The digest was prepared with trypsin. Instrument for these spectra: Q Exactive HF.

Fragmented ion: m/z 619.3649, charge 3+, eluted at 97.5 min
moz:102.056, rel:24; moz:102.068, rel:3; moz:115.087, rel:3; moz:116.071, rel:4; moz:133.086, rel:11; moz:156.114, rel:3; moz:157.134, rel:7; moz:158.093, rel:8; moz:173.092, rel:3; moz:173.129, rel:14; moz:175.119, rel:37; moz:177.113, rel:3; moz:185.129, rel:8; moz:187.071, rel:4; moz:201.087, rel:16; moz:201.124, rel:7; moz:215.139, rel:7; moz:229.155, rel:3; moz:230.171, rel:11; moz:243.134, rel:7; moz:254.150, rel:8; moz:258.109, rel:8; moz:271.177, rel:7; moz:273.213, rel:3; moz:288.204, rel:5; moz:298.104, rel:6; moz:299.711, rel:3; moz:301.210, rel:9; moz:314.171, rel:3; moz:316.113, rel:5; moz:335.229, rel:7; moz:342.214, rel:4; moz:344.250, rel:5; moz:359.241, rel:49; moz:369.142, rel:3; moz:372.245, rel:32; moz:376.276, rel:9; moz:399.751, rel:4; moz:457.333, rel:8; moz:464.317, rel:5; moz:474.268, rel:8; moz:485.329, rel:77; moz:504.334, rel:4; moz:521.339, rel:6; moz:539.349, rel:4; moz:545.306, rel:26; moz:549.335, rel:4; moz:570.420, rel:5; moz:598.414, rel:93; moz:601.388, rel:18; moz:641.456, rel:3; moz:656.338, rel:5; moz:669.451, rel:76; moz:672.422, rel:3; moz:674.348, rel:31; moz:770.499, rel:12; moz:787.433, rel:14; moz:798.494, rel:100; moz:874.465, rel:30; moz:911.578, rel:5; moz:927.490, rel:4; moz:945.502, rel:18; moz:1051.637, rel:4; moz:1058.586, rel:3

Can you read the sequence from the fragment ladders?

For precursor m/z 619.3649 and charge 3+: neutral mass 1855.073 Da.

y series, C-terminal end first, starting from the mass of water plus a proton (19.018):
y1 175.119: +156.101 = R
y2 288.204: +113.085 = L/I
y3 359.241: +71.037 = A
y4 474.268: +115.027 = D
y5 545.306: +71.038 = A
y6 674.348: +129.042 = E
y7 787.433: +113.085 = L/I
y8 874.465: +87.032 = S
y9 945.502: +71.037 = A
y10 1058.586: +113.084 = L/I
Intact peptide (MH+) less the final y ion: 797.49 = a stretch of undetermined residues

b ions read from the N-terminal end; the starting point is a proton (1.007):
b1 301.210: +300.203 = A with the terminal +229.16
b2 372.245: +71.035 = A
b3 485.329: +113.084 = L/I
b4 598.414: +113.085 = L/I
b5 669.451: +71.037 = A
b6 798.494: +129.043 = E
b7 911.578: +113.084 = L/I

Spectrum assigned to (tmt)-AALLAELASLEADALR (calc. 1855.062 Da). Note that the steps do not separate L from I.

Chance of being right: 99%
Fragment annotation: immonium E at 102.056 | int(AL-28) at 157.134 | y1-17 at 158.093 | int(AE-28) at 173.092 | int(SL-28) at 173.129 | y1 at 175.119 | int(AL) at 185.129 | int(AD) at 187.071 | int(AE) at 201.087 | int(SL) at 201.124 | int(EL-28) at 215.139 | tag ion at 230.171 | int(EL) at 243.134 | int(ADA) at 258.109 | y2-17 at 271.177 | a1 at 273.213 | y2 at 288.204 | int(EAD-18) at 298.104 | b1 at 301.210 | int(LAE) at 314.171 | int(EAD) at 316.113 | y3-17 at 342.214 | a2 at 344.250 | y3 at 359.241 | b2 at 372.245 | a3 at 457.333 | y4 at 474.268 | b3 at 485.329 | y5 at 545.306 | a4 at 570.420 | b4 at 598.414 | a5 at 641.456 | y6-18 at 656.338 | b5 at 669.451 | y6 at 674.348 | a6 at 770.499 | y7 at 787.433 | b6 at 798.494 | y8 at 874.465 | b7 at 911.578 | y9-18 at 927.490 | y9 at 945.502 | b9-18 at 1051.637 | y10 at 1058.586